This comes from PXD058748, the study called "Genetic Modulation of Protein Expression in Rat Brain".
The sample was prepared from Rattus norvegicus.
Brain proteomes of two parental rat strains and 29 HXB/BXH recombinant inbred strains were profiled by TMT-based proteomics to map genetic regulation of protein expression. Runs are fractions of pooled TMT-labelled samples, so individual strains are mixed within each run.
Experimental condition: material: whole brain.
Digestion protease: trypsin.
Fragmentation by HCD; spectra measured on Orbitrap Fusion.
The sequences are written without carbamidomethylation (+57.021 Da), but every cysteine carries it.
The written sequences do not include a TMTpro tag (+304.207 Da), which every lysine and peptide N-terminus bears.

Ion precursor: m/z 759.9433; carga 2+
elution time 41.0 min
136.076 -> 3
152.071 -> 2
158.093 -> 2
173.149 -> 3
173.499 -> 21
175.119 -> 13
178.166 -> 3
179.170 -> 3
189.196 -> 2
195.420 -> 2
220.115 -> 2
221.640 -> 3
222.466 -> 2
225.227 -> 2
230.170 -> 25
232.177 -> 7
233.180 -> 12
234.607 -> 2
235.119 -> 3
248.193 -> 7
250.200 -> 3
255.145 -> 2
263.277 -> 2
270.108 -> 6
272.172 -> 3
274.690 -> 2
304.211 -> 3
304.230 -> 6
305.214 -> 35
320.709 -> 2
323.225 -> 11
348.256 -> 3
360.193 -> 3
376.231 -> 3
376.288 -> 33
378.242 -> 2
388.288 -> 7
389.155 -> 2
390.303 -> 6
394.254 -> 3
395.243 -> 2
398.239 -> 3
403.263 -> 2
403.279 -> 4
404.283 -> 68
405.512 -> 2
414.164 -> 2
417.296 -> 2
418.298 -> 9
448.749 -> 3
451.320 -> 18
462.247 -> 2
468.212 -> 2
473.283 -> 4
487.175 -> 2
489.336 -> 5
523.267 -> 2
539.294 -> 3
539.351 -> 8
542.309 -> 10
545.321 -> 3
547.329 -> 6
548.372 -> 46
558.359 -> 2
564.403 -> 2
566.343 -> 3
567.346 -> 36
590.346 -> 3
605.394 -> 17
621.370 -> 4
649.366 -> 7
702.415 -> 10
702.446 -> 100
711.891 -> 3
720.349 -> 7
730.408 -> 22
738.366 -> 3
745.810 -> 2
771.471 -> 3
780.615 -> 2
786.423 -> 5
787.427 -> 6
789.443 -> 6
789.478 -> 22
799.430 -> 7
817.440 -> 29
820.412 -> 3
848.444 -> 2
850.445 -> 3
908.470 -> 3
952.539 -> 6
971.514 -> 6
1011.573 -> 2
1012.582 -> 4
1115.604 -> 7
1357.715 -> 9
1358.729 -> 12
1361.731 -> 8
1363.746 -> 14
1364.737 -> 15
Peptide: VYYSPGPK [almost certain]
Modified residues: only the fixed ones; Elemental formula: C60[13C]14H113N11[15N]4O18; Intensity explained: 57%; Bonds covered: 7 of 7; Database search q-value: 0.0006; Protein: Similar to SCO cytochrome oxidase deficient homolog 1 (Yeast) (Predicted) (Sco1, A6HFH6); Protein's organism: Rattus norvegicus; Precursor neutral mass: 1517.872 Da
Peaks accounted for:
* 136.076 = imm. Y
* 305.214 = whole tag
* 376.288 = a1
* 395.243 = y5²⁺
* 404.283 = b1
* 414.164 = int. YYS
* 451.320 = y1
* 539.351 = a2
* 548.372 = y2
* 567.346 = b2
* 605.394 = y3
* 702.415 = a3
* 702.446 = y4
* 730.408 = b3
* 771.471 = y5-H2O
* 789.443 = a4
* 789.478 = y5
* 799.430 = b4-H2O
* 817.440 = b4
* 952.539 = y6
* 971.514 = b6
* 1115.604 = y7